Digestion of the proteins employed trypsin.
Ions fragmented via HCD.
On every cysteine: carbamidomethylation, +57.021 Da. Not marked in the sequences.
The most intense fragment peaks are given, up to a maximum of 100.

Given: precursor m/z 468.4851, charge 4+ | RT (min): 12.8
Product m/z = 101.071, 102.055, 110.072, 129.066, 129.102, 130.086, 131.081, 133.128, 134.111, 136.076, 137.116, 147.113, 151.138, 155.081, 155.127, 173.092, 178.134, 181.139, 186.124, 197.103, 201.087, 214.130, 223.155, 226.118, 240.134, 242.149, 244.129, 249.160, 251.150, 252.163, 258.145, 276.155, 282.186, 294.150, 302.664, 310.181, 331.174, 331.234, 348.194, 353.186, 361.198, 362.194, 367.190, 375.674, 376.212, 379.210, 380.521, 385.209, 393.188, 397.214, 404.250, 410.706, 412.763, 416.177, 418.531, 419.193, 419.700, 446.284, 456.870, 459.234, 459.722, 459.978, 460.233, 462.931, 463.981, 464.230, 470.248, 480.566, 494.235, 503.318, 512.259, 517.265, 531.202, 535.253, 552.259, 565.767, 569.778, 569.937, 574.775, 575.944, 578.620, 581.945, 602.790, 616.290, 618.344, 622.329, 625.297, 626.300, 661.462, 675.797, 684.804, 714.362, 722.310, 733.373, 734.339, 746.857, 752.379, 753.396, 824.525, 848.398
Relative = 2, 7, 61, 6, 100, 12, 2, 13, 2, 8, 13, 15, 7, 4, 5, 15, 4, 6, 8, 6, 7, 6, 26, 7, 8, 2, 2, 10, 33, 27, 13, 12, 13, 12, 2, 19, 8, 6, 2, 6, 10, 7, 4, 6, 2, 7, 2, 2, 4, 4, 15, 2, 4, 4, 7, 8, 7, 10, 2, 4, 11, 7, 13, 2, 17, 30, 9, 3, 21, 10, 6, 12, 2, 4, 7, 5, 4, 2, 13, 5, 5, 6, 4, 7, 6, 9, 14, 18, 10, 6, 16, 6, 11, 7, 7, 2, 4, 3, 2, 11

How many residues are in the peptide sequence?
It has 16 residues.

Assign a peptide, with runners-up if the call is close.
HLQDKTDGKDDDVKEK
Conf.: very strong, 99%
Alternatives: none

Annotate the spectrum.
147.11 (y1) | 276.16 (y2) | 404.25 (y3) | 503.32 (y4) | 252.16 (y4(2+)) | 618.34 (y5) | 733.37 (y6) | 367.19 (y6(2+)) | 848.40 (y7) | 517.27 (y9(2+)) | 574.78 (y10(2+)) | 625.30 (y11(2+)) | 746.86 (y13(2+)) | 578.62 (y15(3+)) | 251.15 (b2) | 379.21 (b3) | 494.24 (b4) | 622.33 (b5) | 362.19 (b6(2+)) | 512.26 (b9(2+)) | 569.78 (b10(2+)) | 418.53 (b11(3+)) | 684.80 (b12(2+)) | 456.87 (b12(3+)) | 734.34 (b13(2+)) | 129.10 (y1-H2O) | 130.09 (y1-NH3) | 258.15 (y2-H2O) | 565.77 (y10-H2O(2+)) | 616.29 (y11-H2O(2+)) | 361.20 (b3-H2O) | 302.66 (b5-H2O(2+)) | 353.19 (b6-H2O(2+)) | 675.80 (b12-H2O(2+)) | 223.16 (a2) | 463.98 (parent-H2O(4+)) | 464.23 (parent-NH3(4+)) | 186.12 (internal GK) | 242.15 (internal LQ) | 244.13 (internal DK) | 416.18 (internal DGKD) | 101.07 (imm. Q) | 102.06 (imm. E) | 110.07 (imm. H)

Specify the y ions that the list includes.
y1, y2, y3, y4, y5, y6, y7, y9, y10, y11, y13 and y15.

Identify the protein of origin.
Pre-mRNA cleavage complex 2 protein Pcf11 (PCF11, O94913), residues 407 to 422.